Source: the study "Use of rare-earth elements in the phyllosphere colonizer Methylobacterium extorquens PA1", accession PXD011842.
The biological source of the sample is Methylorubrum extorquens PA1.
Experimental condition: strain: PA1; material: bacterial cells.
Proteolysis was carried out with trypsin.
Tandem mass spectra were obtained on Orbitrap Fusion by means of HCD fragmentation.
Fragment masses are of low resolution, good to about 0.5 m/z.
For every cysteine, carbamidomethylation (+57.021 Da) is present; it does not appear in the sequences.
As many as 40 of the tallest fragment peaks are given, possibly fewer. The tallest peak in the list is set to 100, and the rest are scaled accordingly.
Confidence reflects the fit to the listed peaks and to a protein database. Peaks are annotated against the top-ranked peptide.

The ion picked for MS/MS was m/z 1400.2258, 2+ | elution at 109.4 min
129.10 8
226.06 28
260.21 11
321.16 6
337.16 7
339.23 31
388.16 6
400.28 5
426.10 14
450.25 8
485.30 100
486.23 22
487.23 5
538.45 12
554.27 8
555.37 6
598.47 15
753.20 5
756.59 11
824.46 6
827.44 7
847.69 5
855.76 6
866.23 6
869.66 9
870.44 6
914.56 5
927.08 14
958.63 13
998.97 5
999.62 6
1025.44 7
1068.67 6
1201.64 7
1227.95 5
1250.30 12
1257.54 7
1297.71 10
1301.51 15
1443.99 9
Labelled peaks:
* 260.21 = y2
* 388.16 = y3
* 485.30 = y4
* 598.47 = y5
* 869.66 = y8
* 538.45 = b5
* 824.46 = b8
* 1068.67 = b10
* 129.10 = y1-H2O
* 1297.71 = y11-NH3
* 486.23 = y4 isotope
Matches: {"AQPQLSQAMLTGMQQWMGTLLPQLK": "probable, 90%"}
PTMs: none
Elemental formula: C123H203N33O35S3
Calculated mass: 2798.4281 Da
Mass error: +3.2 ppm
Intensity explained: 43%
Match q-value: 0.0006
Neutral mass: 2798.437 Da